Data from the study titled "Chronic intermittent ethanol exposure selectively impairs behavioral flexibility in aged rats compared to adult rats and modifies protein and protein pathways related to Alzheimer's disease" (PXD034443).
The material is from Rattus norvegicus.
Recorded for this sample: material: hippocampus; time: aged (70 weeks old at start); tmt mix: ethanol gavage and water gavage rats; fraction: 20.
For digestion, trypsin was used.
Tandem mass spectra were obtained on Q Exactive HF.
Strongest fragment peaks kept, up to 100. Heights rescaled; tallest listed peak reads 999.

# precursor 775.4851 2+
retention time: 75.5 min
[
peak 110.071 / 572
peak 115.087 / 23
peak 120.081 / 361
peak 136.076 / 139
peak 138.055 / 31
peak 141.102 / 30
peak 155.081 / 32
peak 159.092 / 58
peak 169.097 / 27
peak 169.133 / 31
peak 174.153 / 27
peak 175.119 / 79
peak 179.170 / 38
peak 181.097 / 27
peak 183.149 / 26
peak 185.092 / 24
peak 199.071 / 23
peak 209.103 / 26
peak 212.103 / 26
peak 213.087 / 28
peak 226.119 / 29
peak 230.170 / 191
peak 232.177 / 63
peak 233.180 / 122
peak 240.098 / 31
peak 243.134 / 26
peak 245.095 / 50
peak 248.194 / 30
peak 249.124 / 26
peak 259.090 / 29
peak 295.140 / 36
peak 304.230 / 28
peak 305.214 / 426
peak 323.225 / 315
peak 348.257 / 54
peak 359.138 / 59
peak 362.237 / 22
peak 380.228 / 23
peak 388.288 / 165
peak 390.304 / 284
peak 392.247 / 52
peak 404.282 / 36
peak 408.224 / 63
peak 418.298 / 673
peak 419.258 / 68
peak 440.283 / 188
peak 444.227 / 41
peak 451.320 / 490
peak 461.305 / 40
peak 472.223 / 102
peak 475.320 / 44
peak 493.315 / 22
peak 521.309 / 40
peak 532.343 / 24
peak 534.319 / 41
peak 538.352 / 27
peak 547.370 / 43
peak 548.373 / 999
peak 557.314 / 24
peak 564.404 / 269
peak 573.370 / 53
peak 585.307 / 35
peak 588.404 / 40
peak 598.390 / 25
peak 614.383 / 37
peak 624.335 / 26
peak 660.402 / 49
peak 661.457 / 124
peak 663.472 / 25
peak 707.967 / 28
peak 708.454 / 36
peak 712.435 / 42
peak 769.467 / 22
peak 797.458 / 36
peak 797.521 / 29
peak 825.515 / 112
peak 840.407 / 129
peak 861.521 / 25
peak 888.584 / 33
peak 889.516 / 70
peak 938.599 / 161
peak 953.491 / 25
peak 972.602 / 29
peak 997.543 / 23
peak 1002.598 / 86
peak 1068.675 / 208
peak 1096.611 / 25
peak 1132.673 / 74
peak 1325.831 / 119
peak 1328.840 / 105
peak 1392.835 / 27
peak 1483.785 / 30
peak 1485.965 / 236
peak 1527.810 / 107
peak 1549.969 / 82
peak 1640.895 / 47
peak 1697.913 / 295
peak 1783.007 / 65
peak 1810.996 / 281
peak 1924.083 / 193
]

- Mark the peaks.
  451.32 y1 +K(+304.21), 548.37 y2 +P, 661.46 y3 +L, 888.58 y5 +NL, 1132.67 y7 +PM(+15.99), 418.30 b1 +(+304.21)-L, 889.52 b5, 1002.60 b6 +L, 1068.68 y7-CH4SO, 598.39 b3-CH4SO, 712.44 b4-CH4SO, 825.52 b5-CH4SO, 938.60 b6-CH4SO, 390.30 a1, 861.52 a5, 1549.97 prec, 359.14 int PM(+15.99)N, 472.22 int PM(+15.99)NL, 585.31 int PM(+15.99)NLL, 305.21 whole tag

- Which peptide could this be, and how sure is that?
  (+304.21)-LPM(+15.99)NLLPK(+304.21)
Posterior probability: 98%
Next best: -